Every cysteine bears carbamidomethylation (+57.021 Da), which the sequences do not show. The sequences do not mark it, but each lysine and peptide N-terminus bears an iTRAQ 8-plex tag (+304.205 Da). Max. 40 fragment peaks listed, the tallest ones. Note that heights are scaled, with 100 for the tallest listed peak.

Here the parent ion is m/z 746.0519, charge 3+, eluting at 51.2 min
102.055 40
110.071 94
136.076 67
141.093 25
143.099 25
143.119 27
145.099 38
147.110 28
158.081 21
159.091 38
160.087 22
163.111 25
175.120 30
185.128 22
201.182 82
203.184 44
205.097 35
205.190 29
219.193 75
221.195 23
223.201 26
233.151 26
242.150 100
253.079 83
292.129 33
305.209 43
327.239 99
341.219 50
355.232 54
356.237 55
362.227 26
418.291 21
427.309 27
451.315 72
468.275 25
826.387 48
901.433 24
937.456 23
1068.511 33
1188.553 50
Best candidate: YNEDLELDDAVHTAILT
P(correct): 45%
Fragment assignments: y1-H2O = 102.055 | Imm-H = 110.071 | Imm-Y = 136.076 | y2 = 233.151 | b1 = 468.275 | b4 = 826.387 | b13-H2O 2+ = 901.433 | b14-NH3 2+ = 937.456 | b6 = 1068.511

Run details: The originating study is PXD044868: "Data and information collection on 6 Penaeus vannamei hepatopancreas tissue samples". Organism(s): Penaeus vannamei. Conditions of this sample: material: hepatopancreas; treatment: white spot syndrome virus infection; time: 12 h post infection. Digestion enzyme: trypsin. The instrument in this experiment was Q Exactive HF.